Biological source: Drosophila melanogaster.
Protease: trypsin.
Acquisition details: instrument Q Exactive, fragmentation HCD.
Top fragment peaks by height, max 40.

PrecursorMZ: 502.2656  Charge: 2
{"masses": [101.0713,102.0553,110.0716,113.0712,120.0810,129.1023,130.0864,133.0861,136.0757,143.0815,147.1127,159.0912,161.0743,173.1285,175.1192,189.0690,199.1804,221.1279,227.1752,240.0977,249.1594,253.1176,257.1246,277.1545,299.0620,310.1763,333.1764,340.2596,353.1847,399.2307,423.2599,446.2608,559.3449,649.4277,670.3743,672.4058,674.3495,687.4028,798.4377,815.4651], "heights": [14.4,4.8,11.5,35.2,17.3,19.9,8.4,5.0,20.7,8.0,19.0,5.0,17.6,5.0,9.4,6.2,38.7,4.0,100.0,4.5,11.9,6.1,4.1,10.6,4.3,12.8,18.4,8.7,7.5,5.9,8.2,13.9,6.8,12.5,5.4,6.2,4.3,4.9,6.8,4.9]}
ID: GMQQIIGEK
Certainty: near certain
Monoisotopic mass: 1002.5168 Da | Precursor error: -0.2 ppm | Share of listed intensity explained: 30% | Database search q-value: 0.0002 | From protein: LD23562p (EG:8D8.4, Q8MR29) | Protein's organism: Drosophila melanogaster | Precursor neutral mass: 1002.517 Da
Interpreted peaks:
- y1, 147.1127
- y3, 333.1764
- y4, 446.2608
- y5, 559.3449
- y6, 687.4028
- y7, 815.4651
- b2, 189.0690
- y1-H2O, 129.1023
- y1-NH3, 130.0864
- y6-NH3, 670.3743
- y7-NH3, 798.4377
- y7-H2O++, 399.2307
- a2, 161.0743
- imm Q, 101.0713
- imm E, 102.0553